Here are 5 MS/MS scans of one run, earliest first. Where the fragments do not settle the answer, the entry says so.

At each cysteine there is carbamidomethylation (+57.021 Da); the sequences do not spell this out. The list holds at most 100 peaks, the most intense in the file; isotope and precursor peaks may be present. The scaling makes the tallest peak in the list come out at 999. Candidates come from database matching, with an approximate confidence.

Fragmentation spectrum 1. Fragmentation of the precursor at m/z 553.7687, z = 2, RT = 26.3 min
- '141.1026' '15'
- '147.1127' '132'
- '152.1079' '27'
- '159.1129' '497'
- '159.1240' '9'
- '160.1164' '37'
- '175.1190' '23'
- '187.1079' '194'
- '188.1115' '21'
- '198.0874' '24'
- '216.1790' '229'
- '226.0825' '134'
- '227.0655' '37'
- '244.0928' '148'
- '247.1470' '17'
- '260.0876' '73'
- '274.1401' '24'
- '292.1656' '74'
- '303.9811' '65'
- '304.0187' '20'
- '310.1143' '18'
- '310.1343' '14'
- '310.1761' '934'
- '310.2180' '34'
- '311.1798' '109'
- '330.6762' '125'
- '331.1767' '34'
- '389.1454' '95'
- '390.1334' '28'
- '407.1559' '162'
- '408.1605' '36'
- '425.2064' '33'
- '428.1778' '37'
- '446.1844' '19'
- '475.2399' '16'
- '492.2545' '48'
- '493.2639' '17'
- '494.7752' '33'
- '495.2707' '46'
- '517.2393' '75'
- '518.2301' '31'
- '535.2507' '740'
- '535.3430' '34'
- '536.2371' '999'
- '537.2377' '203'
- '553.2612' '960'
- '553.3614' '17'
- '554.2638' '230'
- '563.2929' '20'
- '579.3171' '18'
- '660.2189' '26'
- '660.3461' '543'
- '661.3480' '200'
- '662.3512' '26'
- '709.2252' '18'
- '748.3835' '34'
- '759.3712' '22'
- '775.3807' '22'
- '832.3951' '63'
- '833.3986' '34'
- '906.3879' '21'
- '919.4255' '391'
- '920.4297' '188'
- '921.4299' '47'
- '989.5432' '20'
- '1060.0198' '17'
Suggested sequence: SVSGDPAGPYR with an M+1 precursor, firm, 99%
Fragment ions: 159.1129: a2 | 160.1164: a2 13C | 175.1190: y1 | 187.1079: b2 | 188.1115: b2 13C | 260.0876: int. SGD | 274.1401: b3 | 330.6762: y6^2+ | 331.1767: y6^2+ 13C | 428.1778: b5-H2O | 446.1844: b5 | 492.2545: y4 | 563.2929: y5 | 660.3461: y6 | 661.3480: y6 13C | 662.3512: y6 13C2 | 832.3951: y8 | 833.3986: y8 13C | 919.4255: y9 | 920.4297: y9 13C | 921.4299: y9 13C2

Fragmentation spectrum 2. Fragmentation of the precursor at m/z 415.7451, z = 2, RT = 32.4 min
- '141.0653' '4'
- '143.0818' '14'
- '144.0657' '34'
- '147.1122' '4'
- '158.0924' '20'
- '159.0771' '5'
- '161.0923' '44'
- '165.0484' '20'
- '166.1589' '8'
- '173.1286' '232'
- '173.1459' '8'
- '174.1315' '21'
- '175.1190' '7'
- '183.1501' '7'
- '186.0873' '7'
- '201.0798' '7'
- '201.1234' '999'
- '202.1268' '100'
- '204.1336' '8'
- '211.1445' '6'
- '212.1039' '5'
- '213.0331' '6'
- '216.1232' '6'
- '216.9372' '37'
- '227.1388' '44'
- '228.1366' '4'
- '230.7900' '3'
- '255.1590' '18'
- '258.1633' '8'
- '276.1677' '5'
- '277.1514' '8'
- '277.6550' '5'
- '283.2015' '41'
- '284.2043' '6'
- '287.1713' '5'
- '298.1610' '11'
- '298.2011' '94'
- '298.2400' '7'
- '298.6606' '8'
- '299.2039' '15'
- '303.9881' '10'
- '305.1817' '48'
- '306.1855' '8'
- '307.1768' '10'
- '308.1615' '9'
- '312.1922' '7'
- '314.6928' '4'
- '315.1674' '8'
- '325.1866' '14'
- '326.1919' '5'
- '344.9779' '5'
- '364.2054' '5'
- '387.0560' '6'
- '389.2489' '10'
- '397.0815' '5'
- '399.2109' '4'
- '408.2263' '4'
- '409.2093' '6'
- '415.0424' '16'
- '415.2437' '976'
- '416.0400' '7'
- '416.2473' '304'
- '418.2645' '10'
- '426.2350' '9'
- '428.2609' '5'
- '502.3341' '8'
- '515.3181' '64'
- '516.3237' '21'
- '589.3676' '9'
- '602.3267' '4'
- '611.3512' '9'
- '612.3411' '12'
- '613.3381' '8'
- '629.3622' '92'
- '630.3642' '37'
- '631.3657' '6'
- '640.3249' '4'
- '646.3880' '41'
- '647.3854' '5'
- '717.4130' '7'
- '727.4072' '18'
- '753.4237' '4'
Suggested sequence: SINPITGK with an M+1 precursor, firm, 98%
Fragment ions: 141.0653: int. TG-H2O | 147.1122: y1 | 159.0771: int. TG | 173.1286: a2 | 174.1315: a2 13C | 183.1501: int. PI-CO | 201.1234: b2 | 202.1268: b2 13C | 204.1336: y2 | 211.1445: int. PI | 212.1039: int. NP | 258.1633: y5^2+ | 287.1713: a3 | 305.1817: y3 | 306.1855: y3 13C | 312.1922: int. PIT | 315.1674: b3 | 325.1866: int. INP | 326.1919: int. INP 13C | 415.2437: p^2+ | 418.2645: y4 | 426.2350: int. NPIT | 515.3181: y5 | 516.3237: y5 13C | 611.3512: y6-H2O | 629.3622: y6 | 630.3642: y6 13C | 631.3657: y6 13C2

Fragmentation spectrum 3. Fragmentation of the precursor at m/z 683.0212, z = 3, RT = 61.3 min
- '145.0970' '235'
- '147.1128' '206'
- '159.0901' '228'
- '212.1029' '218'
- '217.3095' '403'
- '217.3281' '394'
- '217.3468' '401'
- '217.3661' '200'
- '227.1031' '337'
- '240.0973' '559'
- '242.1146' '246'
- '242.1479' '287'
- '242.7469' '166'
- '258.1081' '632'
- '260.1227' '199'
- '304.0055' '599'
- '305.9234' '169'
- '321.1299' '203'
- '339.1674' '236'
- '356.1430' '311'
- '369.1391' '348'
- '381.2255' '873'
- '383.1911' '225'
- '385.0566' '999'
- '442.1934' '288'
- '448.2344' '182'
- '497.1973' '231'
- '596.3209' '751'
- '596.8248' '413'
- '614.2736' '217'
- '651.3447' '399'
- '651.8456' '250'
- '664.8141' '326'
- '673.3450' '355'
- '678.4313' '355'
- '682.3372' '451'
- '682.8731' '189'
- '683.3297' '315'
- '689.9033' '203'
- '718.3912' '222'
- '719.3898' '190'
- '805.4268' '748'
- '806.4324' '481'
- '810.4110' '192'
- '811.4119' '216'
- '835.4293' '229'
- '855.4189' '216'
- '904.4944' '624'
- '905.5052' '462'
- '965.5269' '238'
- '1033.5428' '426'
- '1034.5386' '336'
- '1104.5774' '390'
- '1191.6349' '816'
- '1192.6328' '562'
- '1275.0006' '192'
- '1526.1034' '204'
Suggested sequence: EQEQVIQPEESAALLPHK with an M+1 precursor, good, 90%
Fragment ions: 147.1128: y1 | 240.0973: b2-H2O | 258.1081: b2 | 356.1430: int. PEE | 369.1391: b3-H2O | 381.2255: y3 | 497.1973: b4-H2O | 596.3209: y11^2+ | 596.8248: y11^2+ 13C | 614.2736: b5 | 651.3447: y12-H2O^2+ | 651.8456: y12-H2O^2+ 13C | 678.4313: y6 | 855.4189: b7 | 1191.6349: y11 | 1192.6328: y11 13C

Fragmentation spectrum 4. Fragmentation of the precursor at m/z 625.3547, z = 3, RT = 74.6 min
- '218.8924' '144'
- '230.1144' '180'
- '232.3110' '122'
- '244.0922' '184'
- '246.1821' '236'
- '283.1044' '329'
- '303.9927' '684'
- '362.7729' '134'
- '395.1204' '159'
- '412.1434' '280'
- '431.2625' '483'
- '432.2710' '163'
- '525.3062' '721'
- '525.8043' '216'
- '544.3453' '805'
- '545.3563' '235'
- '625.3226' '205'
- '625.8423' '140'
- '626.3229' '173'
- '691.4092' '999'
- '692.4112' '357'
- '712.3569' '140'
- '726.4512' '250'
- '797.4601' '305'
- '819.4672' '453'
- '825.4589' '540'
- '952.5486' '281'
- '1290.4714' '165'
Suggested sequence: VSRPQGSLPPEPIDIIR, tentative, 60%
Fragment ions: 525.3062: y9^2+ | 525.8043: y9^2+ 13C | 726.4512: y6 | 797.4601: a8 | 825.4589: b8 | 952.5486: y8

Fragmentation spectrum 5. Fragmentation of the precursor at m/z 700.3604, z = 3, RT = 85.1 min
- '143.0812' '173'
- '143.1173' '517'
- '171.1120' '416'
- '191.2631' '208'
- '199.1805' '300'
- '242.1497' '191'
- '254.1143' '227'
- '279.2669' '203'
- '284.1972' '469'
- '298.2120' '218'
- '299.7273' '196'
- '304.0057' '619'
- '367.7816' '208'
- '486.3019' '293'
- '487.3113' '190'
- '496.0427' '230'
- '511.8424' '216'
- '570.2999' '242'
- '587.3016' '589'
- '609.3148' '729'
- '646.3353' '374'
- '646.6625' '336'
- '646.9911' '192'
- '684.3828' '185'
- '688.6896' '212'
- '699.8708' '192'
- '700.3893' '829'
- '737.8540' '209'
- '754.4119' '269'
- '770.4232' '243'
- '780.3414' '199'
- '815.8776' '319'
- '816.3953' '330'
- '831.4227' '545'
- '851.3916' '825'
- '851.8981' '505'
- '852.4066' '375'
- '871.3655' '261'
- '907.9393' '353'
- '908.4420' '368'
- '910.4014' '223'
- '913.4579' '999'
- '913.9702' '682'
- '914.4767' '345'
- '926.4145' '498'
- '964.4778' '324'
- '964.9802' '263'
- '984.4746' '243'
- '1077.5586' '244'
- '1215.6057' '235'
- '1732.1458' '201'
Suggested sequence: AVLIAANMRPDDPFPLDDK with an M+1 precursor, good, 90%
Fragment ions: 143.1173: a2 | 171.1120: b2 | 284.1972: b3 | 298.2120: int. LIA | 587.3016: y5 | 815.8776: y14^2+ | 831.4227: y7 | 851.3916: y15^2+ | 851.8981: y15^2+ 13C | 852.4066: y15^2+ 13C2 | 907.9393: y16^2+ | 908.4420: y16^2+ 13C | 964.4778: y17^2+ | 964.9802: y17^2+ 13C

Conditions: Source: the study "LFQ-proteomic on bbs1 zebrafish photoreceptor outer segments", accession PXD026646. Sample: Danio rerio. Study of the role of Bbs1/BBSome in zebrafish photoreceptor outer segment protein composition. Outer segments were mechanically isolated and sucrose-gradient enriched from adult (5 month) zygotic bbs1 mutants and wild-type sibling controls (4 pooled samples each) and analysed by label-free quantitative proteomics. Recorded for this sample: material: photoreceptor outer segments (retina); genotype: bbs1 knockout; time: adult, 5 months; extract: sucrose gradient enriched outer segments. Proteins were digested with trypsin. Instrument = Q Exactive HF; fragmentation = HCD.